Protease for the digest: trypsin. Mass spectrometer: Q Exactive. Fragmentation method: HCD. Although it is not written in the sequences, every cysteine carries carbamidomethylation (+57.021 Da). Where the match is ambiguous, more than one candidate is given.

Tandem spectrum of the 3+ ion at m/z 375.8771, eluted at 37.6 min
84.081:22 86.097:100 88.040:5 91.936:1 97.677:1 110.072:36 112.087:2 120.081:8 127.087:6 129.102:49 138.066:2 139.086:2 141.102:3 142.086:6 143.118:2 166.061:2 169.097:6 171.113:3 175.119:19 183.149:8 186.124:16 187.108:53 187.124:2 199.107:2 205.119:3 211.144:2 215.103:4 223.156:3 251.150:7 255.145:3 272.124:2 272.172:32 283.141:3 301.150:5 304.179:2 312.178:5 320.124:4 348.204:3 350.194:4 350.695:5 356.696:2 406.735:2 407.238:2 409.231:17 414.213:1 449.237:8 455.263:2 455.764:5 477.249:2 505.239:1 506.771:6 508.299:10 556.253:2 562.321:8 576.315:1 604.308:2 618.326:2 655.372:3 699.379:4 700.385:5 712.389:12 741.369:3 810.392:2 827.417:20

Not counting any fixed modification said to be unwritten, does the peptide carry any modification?
None to report.

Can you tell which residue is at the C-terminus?
Arginine (R)

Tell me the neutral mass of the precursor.
Computed: 1124.609 Da. Method: (m/z − 1.00728) × 3.

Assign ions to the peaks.
y1 = 175.119; y2 = 272.172; y3 = 409.231; y3(2+) = 205.119; y4 = 508.299; y5 = 655.372; y6 = 712.389; y6(2+) = 356.696; y7 = 827.417; y7(2+) = 414.213; y9(2+) = 506.771; b2 = 171.113; b6 = 618.326; y2-NH3 = 255.145; y7-NH3 = 810.392; b3-H2O(2+) = 141.102; b4-NH3(2+) = 199.107; b6-NH3(2+) = 301.150; b7-H2O = 699.379; b7-H2O(2+) = 350.194; a2 = 143.118; internal-GK = 186.124; internal-DGF = 320.124; imm. K-NH3 = 84.081; imm. L/I = 86.097; imm. D = 88.040; imm. H = 110.072; imm. R-NH3 = 112.087; imm. F = 120.081

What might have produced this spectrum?
- IGKDGFVHPR, near certain

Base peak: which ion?
Peak m/z 86.097 -> imm. L/I: the immonium ion of leucine or isoleucine.